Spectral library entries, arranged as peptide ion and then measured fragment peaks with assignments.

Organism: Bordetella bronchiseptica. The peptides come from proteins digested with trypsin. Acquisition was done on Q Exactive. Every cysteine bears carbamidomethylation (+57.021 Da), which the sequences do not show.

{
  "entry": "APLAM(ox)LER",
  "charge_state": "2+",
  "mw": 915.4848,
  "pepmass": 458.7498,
  "mz": [102.0557, 104.5274, 104.5338, 110.0717, 112.0875, 115.0872, 116.0708, 120.0813, 129.0661, 129.1028, 130.0865, 136.0761, 141.1028, 143.1181, 147.1132, 157.1339, 158.0925, 159.1129, 169.0975, 171.1134, 173.0920, 173.1287, 175.1191, 183.1494, 185.1286, 185.1651, 187.1085, 197.1286, 199.1814, 201.1232, 204.1341, 211.1449, 213.1595, 215.1389, 218.1495, 242.1503, 243.1336, 282.1807, 305.1832, 359.2395, 374.2403, 375.2369, 376.2202, 417.2449, 423.2313, 445.2762, 487.2515, 488.3168, 500.2823, 505.2624, 560.3057, 564.2831, 571.3218, 575.3118, 618.3456, 635.3159, 640.3755, 676.3628, 684.4053, 704.3686, 731.4285, 748.4028, 781.4620, 818.4625],
  "h": [29, 12, 12, 35, 15, 18, 13, 44, 12, 52, 33, 23, 78, 65, 52, 35, 20, 51, 85, 68, 12, 26, 100, 87, 16, 45, 36, 28, 37, 22, 20, 35, 20, 38, 17, 22, 25, 26, 37, 12, 14, 19, 48, 14, 15, 14, 15, 17, 16, 58, 23, 21, 92, 22, 50, 53, 12, 22, 88, 13, 38, 42, 15, 50],
  "label": ["Imm-E", "", "", "", "Imm-R-NH3", "", "", "", "", "", "", "", "a_2+", "", "", "", "y_1-NH3+", "", "b_2+", "", "", "", "y_1+", "", "", "", "", "", "", "", "", "", "", "", "", "", "", "b_3+", "", "", "", "", "", "y_3+", "y_7++", "", "", "", "y_4-CH4SO+", "", "", "y_4+", "y_5-CH4SO+", "", "", "y_5+", "", "", "y_6-CH4SO+", "", "", "y_6+", "y_7-CH4SO+", ""]
}
Match probability: 99%